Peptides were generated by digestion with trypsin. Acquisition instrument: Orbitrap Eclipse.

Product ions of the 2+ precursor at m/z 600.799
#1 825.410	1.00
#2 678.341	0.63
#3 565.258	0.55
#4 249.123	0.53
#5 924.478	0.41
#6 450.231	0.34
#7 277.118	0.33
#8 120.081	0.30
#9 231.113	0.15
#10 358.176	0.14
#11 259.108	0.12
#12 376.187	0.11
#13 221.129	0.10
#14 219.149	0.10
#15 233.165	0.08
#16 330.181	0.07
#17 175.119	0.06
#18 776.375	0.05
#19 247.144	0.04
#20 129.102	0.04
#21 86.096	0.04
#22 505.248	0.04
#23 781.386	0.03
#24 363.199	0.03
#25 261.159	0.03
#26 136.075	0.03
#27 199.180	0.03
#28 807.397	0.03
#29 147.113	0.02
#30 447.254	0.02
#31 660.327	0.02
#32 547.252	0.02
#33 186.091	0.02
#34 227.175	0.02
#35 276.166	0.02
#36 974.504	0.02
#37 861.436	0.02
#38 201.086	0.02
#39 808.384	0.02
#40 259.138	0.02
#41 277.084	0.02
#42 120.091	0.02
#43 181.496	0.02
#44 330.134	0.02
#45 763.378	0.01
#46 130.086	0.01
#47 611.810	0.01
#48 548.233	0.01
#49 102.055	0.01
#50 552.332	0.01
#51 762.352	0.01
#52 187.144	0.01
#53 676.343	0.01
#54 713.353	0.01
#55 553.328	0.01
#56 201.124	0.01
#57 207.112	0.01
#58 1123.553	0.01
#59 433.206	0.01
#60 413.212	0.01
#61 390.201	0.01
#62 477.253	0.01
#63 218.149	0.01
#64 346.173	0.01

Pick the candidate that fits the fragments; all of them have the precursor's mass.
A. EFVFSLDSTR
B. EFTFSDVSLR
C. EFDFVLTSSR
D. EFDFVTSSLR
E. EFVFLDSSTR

E

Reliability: very strong, 99%
Explained peaks: 175.119 y1; 276.166 y2; 363.199 y3; 450.231 y4; 565.258 y5; 678.341 y6; 825.410 y7; 413.212 y7++; 924.478 y8; 277.118 b2; 376.187 b3; 259.138 y2-NH3; 346.173 y3-NH3; 433.206 y4-NH3; 547.252 y5-H2O; 548.233 y5-NH3; 660.327 y6-H2O; 807.397 y7-H2O; 808.384 y7-NH3; 259.108 b2-H2O; 358.176 b3-H2O; 505.248 b4-H2O; 102.055 a1; 249.123 a2; 219.149 internal FV-CO; 233.165 internal FL-CO; 247.144 internal FV; 261.159 internal FL; 86.096 imm(L/I); 120.081 imm(F)